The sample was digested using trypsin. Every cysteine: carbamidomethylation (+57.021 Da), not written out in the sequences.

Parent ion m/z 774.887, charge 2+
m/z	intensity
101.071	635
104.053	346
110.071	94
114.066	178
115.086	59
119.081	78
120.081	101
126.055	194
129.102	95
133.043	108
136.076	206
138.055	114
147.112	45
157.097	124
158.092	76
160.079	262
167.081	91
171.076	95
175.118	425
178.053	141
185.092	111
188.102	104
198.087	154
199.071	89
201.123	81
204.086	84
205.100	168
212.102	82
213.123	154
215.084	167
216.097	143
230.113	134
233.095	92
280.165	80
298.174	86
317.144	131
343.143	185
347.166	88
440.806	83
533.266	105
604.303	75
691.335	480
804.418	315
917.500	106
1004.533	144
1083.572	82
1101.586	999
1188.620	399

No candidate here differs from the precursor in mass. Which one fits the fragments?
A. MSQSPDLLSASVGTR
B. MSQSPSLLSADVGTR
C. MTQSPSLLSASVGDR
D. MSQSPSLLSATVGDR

Option C, MTQSPSLLSASVGDR. Ion types: b and y; matched: 1 for A, 1 for B, 11 for C and 2 for D.

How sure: 99%
Assigned peaks:
- 1101.586: y11
- 101.071: imm. Q
- 691.335: y7
- 175.118: y1
- 1188.620: y12
- 104.053: imm. M
- 804.418: y8
- 343.143: b3-H2O
- 205.100: a2
- 215.084: b2-H2O
- 198.087: QS-H2O internal
- 1004.533: y10
- 216.097: QS internal
- 230.113: TQ internal
- 317.144: TQS internal
- 157.097: VG internal
- 185.092: SP internal
- 917.500: y9
- 533.266: y5
- 188.102: QS-CO internal
- 129.102: VG-CO internal
- 233.095: b2
- 167.081: SP-H2O internal
- 347.166: y3
- 298.174: PSL internal
- 1083.572: y11-H2O
- 212.102: TQ-H2O internal
- 201.123: SL internal
- 280.165: PSL-H2O internal
- 158.092: y1-NH3
- 604.303: y6